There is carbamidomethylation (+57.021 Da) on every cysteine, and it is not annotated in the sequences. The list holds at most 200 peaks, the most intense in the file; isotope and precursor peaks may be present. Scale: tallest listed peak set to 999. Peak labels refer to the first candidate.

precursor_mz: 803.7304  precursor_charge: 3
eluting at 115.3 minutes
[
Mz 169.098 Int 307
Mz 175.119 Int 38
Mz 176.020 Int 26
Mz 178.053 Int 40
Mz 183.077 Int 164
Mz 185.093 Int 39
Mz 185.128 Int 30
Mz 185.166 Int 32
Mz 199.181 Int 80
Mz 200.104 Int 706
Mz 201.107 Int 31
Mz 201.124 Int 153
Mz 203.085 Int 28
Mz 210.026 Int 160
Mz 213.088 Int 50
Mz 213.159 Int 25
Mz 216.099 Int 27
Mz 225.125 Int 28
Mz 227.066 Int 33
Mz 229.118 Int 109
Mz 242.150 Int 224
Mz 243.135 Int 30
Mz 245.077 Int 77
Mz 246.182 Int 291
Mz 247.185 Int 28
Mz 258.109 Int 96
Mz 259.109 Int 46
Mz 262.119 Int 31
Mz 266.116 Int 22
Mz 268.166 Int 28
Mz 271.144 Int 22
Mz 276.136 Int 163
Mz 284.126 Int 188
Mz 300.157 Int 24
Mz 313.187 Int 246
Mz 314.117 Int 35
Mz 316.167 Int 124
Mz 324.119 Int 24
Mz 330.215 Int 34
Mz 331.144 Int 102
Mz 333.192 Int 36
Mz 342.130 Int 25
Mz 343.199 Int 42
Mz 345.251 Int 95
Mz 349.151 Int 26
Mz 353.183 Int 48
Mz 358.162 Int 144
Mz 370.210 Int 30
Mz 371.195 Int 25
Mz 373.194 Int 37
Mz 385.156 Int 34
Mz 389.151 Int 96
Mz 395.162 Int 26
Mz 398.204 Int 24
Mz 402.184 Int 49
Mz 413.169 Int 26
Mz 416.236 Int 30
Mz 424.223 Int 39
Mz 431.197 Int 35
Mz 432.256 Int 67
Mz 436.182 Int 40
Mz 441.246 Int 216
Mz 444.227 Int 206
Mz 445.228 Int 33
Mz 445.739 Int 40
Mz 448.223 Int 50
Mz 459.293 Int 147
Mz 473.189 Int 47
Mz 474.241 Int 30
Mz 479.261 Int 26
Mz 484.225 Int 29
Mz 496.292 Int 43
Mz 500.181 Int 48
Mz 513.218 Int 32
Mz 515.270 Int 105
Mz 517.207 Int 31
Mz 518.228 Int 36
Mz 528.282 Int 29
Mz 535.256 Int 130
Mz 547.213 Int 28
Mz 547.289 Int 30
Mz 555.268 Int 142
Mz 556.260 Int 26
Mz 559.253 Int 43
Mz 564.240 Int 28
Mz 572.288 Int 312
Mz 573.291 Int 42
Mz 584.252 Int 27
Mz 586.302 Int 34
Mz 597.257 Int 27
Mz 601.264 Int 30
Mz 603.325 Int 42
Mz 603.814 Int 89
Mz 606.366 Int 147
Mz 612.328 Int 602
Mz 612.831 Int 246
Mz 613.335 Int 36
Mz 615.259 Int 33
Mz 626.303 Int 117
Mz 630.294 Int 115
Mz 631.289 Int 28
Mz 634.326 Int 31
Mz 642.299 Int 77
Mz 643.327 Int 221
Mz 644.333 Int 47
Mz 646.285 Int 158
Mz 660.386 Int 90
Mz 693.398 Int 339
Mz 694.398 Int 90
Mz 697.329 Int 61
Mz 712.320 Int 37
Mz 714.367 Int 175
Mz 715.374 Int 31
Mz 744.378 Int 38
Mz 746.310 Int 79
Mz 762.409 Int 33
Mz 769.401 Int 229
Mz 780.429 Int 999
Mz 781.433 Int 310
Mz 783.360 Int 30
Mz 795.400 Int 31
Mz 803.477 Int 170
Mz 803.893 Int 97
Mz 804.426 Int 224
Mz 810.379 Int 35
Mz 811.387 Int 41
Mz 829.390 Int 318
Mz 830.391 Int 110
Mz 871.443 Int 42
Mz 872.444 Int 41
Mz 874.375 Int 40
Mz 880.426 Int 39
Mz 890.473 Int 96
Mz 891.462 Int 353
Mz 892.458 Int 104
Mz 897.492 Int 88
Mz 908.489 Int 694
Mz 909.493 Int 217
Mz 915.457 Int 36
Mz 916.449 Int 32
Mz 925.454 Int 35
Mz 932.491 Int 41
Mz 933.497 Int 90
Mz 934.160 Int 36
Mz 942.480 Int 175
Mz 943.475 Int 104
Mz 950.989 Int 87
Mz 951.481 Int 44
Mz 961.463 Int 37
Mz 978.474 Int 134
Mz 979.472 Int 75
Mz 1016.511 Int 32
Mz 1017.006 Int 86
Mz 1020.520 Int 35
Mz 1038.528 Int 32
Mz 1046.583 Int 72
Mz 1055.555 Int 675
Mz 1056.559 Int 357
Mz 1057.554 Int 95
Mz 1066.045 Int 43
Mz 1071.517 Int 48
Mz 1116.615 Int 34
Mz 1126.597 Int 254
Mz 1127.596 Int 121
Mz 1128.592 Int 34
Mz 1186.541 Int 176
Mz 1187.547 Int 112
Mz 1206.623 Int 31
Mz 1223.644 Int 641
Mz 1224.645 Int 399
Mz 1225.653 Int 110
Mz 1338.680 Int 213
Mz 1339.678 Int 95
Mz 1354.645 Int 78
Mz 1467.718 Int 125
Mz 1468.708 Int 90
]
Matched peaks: 169.098 -> PA internal, 183.077 -> b2-NH3, 185.093 -> DP-CO internal, 200.104 -> b2, 201.107 -> b2 M+1, 201.124 -> DI-CO internal, 203.085 -> MA internal, 213.088 -> DP internal, 216.099 -> QS internal, 225.125 -> IE-H2O internal, 227.066 -> ED-H2O internal, 229.118 -> DI internal, 242.150 -> QL internal, 243.135 -> IE internal, 245.077 -> ED internal, 246.182 -> y2, 247.185 -> y2 M+1, 258.109 -> AAD internal, 262.119 -> FN internal, 276.136 -> FQ internal, 284.126 -> DPA internal, 300.157 -> ADI internal, 313.187 -> b3, 316.167 -> PAF internal, 324.119 -> EDP-H2O internal, 331.144 -> QMA internal, 342.130 -> EDP internal, 345.251 -> y3, 349.151 -> SFN internal, 358.162 -> DIE internal, 370.210 -> QLQ internal, 371.195 -> AADI internal, 373.194 -> LQM internal, 389.151 -> MAAD internal, 402.184 -> QMAA internal, 413.169 -> EDPA internal, 424.223 -> b4-NH3, 431.197 -> DPAF internal, 436.182 -> SSFN internal, 441.246 -> b4, 444.227 -> LQMA internal, 445.228 -> LQMA internal M+1, 445.739 -> y8-H2O 2+, 448.223 -> SFNV internal, 459.293 -> y4, 473.189 -> DIED internal, 528.282 -> y9 2+, 555.268 -> b5-NH3, 572.288 -> b5, 573.291 -> b5 M+1, 603.325 -> y11-H2O 2+, 603.814 -> y11-NH3 2+, 606.366 -> y5, 612.328 -> y11 2+, 612.831 -> y11 2+ M+1, 613.335 -> y11 2+ M+2, 626.303 -> b6-NH3, 643.327 -> b6, 644.333 -> b6 M+1, 693.398 -> y6, 694.398 -> y6 M+1, 697.329 -> b7-NH3, 714.367 -> b7, 715.374 -> b7 M+1, 762.409 -> y7-H2O, 780.429 -> y7, 781.433 -> y7 M+1, 811.387 -> b8-H2O, 829.390 -> b8, 830.391 -> b8 M+1, 890.473 -> y8-H2O, 891.462 -> y8-NH3, 892.458 -> y8-NH3 M+1, 908.489 -> y8, 909.493 -> y8 M+1, 925.454 -> b9-NH3, 942.480 -> b9, 943.475 -> b9 M+1, 1038.528 -> y9-NH3, 1055.555 -> y9, 1056.559 -> y9 M+1, 1057.554 -> y9 M+2, 1071.517 -> b10, 1126.597 -> y10, 1127.596 -> y10 M+1, 1128.592 -> y10 M+2, 1186.541 -> b11, 1187.547 -> b11 M+1, 1206.623 -> y11-NH3, 1223.644 -> y11, 1224.645 -> y11 M+1, 1225.653 -> y11 M+2, 1338.680 -> y12, 1339.678 -> y12 M+1, 1354.645 -> b13, 1467.718 -> y13
Assignment: AQLQMAADIEDPAFQSSFNVVK [0.99]
Mods: none
Elemental formula: C106H165N27O35S
Precursor mass error: +0.5 ppm
Matched intensity: 77%
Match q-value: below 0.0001
Observed mass: 2408.169 Da
Order taken from the database: A1-Q2, V21-K22

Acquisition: enzyme=trypsin. Acquisition instrument: Q Exactive.